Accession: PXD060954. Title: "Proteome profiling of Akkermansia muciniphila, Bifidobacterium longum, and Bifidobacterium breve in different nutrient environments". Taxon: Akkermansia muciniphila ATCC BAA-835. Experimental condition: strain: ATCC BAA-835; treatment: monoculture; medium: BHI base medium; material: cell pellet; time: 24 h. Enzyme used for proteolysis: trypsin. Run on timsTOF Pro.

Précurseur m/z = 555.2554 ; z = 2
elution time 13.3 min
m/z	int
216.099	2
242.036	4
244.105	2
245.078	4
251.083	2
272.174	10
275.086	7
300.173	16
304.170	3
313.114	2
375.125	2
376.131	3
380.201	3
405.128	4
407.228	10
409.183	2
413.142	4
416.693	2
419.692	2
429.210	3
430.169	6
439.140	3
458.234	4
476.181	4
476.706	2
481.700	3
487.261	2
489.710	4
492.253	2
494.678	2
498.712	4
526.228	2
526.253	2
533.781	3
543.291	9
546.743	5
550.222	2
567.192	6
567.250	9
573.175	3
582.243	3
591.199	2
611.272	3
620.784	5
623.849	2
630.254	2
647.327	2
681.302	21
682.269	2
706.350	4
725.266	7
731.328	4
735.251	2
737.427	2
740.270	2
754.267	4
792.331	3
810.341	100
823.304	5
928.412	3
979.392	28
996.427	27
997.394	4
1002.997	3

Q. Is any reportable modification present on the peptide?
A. Yes. On the peptide: carbamidomethylation on C5.

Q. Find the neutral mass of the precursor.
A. Applying (m/z − 1.00728) × 2 yields 1108.496 Da.

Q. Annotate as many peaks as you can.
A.
407.228	y3
567.250	y4
681.302	y5
810.341	y6
996.427	y7
498.712	y7^2
300.173	b2
429.210	b3
550.222	y4-17
792.331	y6-18
979.392	y7-17
489.710	y7-18^2
526.228	b4-17
272.174	a2
546.743	parent-17^2
430.169	internal WEN

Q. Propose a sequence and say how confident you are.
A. LWENC[+57.0215]YPK, probability 99%

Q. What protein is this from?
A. Metal dependent phosphohydrolase (Amuc_0847, B2UQE5), residues 209 to 216.

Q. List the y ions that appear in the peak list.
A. y3, y4, y5, y6 and y7.